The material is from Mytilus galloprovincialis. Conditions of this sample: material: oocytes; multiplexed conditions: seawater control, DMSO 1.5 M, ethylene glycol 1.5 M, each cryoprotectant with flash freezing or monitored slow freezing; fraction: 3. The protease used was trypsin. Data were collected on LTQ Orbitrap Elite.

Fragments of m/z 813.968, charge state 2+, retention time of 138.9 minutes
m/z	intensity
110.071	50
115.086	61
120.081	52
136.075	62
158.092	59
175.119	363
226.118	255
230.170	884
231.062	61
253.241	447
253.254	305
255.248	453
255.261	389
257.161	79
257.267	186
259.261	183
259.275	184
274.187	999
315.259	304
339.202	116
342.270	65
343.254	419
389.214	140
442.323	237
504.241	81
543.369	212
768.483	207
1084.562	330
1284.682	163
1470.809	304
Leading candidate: [TMT6plex]-IVTPQILEDDVR 0.99
Formula: C69[13C]4H124N17[15N]O23; Explained intensity: 64%; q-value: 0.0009; Observed mass: 1625.921 Da; Order not shown by the fragments: P4-Q5, I6-E8
Fragment matches: 175.119 y1 +R, 274.187 y2 +V, 389.214 y3 +D, 504.241 y4 +D, 1084.562 y9, 1284.682 y11 +VT, 343.254 b1 +[TMT6plex]-I, 442.323 b2 +V, 543.369 b3 +T, 768.483 b5 +PQ, 158.092 y1-NH3, 257.161 y2-NH3, 315.259 a1, 226.118 internal PQ, 231.062 internal DD, 339.202 internal PQI, 230.170 tag ion